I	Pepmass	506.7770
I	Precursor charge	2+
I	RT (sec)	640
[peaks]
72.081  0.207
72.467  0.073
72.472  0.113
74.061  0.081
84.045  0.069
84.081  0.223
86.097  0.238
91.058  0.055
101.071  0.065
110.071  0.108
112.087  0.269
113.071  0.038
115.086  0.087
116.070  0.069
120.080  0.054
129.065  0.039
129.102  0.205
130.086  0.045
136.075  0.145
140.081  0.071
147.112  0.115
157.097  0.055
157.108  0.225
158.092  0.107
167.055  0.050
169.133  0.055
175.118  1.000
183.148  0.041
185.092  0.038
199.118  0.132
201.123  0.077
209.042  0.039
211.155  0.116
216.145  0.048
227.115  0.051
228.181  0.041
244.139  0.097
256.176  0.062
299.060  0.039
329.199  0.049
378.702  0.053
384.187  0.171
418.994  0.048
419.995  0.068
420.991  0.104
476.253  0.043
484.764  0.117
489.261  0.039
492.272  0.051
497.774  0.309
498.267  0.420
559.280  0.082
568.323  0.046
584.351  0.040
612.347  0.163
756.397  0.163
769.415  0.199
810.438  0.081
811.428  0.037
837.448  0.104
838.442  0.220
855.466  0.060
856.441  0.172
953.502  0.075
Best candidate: RSPIGTPER (0.99)
Mods: none
Chemical formula: C42H73N15O14
Calculated mass: 1011.5461 Da
Share of listed intensity explained: 55%
Backbone bonds with an ion: 5 of 8
Protein: 50S ribosomal protein L30 (rpmD, A0A0K2GAL7)
Residues: 23-31
Protein's organism: Nitrospira moscoviensis
Measured neutral mass: 1011.539 Da
Order taken from the database: P3-I4, G5-T6, P7-E8
Annotated peaks:
m/z 74.061: immonium T
m/z 84.045: immonium E-H2O
m/z 86.097: immonium L/I
m/z 112.087: immonium R-NH3
m/z 157.097: internal-SP-CO
m/z 157.108: y1-H2O
m/z 158.092: y1-NH3
m/z 175.118: y1
m/z 185.092: internal-SP
m/z 216.145: a2
m/z 227.115: b2-NH3
m/z 244.139: b2
m/z 384.187: y3-NH3
m/z 497.774: prec-H2O++
m/z 498.267: prec-NH3++
m/z 559.280: y5
m/z 584.351: a6
m/z 612.347: b6
m/z 769.415: y7
m/z 810.438: a8
m/z 838.442: b8
m/z 856.441: y8

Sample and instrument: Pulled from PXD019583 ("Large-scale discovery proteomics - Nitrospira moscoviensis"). Material from Nitrospira moscoviensis was analysed. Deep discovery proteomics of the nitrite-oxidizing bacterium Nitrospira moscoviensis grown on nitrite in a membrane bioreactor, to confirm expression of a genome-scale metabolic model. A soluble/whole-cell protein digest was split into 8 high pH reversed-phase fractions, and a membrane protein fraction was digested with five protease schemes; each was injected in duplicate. The sample: run type: fraction series; strain: M-1; genome: NZ_CP011801.1; material: cells; medium: NOB mineral salts medium with nitrite; setting: membrane bioreactor, steady state; extract: soluble protein fraction, high pH reversed-phase fractionated; fraction: high pH fraction 2. Cleaved with trypsin. Spectra from Q Exactive.